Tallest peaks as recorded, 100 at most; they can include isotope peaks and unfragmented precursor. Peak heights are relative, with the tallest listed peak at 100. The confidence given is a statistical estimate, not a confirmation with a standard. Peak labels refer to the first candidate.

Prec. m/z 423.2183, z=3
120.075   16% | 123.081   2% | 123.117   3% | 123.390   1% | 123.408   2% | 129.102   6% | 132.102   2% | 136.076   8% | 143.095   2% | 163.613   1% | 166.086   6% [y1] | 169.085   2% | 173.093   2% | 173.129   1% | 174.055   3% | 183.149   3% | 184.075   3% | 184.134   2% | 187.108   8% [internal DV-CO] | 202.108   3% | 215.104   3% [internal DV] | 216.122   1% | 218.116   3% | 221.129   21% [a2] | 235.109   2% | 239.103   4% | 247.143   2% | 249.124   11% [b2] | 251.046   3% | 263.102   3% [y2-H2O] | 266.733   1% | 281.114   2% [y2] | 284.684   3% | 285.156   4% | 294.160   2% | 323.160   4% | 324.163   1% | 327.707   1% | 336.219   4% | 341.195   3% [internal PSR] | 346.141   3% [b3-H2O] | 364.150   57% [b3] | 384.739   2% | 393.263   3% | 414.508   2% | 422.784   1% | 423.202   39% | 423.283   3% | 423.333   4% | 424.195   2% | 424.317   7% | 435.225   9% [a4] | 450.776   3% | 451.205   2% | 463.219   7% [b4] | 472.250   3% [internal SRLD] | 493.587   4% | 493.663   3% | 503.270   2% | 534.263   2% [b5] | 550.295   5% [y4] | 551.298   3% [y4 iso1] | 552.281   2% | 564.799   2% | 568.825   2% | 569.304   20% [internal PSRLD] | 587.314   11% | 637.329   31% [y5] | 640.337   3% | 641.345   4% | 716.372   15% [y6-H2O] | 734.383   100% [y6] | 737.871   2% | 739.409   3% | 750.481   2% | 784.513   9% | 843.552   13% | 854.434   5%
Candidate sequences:
* TFDVAPSRLDF	very high, 99%
Mods: none; Theoretical neutral mass: 1266.6245 Da; Share of listed intensity explained: 57%; Backbone bonds with an ion: 8 of 10; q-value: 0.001; Precursor neutral mass: 1266.633 Da; Residues the ladder does not order: T1-F2, R8-L9

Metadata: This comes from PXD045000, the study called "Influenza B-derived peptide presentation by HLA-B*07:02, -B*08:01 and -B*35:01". Source species: Homo sapiens. Recorded for this sample: strain: C1R.B*35:01; material: B-lymphoblastoid cells; genotype: transfected with HLA-B*35:01; treatment: uninfected; extract: HLA class I peptides immunopurified with W6/32 antibody; fraction: pool 6. Enzyme: none (no digestion step). The mass spectrometer used for acquisition was Q Exactive.